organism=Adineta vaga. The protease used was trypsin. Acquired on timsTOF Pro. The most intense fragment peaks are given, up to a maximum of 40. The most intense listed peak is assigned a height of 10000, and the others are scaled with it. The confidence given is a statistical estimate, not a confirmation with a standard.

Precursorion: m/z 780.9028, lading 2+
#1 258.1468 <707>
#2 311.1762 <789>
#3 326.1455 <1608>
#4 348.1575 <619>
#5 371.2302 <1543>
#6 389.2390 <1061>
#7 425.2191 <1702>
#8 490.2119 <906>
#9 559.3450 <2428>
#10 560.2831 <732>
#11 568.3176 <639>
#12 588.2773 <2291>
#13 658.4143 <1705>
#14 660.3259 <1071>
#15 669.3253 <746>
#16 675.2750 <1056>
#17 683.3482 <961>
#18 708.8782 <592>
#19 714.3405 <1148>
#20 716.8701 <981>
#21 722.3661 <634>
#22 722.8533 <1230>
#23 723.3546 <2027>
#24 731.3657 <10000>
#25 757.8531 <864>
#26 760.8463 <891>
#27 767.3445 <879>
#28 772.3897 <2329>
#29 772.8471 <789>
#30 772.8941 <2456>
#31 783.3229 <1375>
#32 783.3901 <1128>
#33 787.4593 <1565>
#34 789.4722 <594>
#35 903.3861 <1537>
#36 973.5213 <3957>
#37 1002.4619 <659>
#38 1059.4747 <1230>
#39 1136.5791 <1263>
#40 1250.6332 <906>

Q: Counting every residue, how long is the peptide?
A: Residues: 14.

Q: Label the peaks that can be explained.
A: y3 +ELK 389.2390, y5 +GI 559.3450, y6 +V 658.4143, y7 +E 787.4593, y9 +GE 973.5213, y10 +Y 1136.5791, y11 +N 1250.6332, y13^2 +PN 731.3657, b3 +VPN 311.1762, b4 +N 425.2191, b5 +Y 588.2773, b8 +GEE 903.3861, b9 +V 1002.4619, b10 +G 1059.4747, y3-H2O 371.2302, y10-NH3^2 560.2831, y13-H2O^2 722.3661, y13-NH3^2 722.8533, p-NH3^2 772.3897, int(PNN) 326.1455, int(PNNYGE) 675.2750, y13-NH3^2 isotope 723.3546, p-NH3^2 isotope 772.8941

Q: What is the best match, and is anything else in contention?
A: VPNNYGEEVGIELK, 99%

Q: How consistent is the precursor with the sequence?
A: Theoretical m/z 780.8988; mass error +5.1 ppm.

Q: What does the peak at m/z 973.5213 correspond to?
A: At m/z 973.5213: y9, corresponding to the last 9 residues (GEEVGIELK), charge 1+.

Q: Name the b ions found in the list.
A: b3, b4, b5, b8, b9 and b10.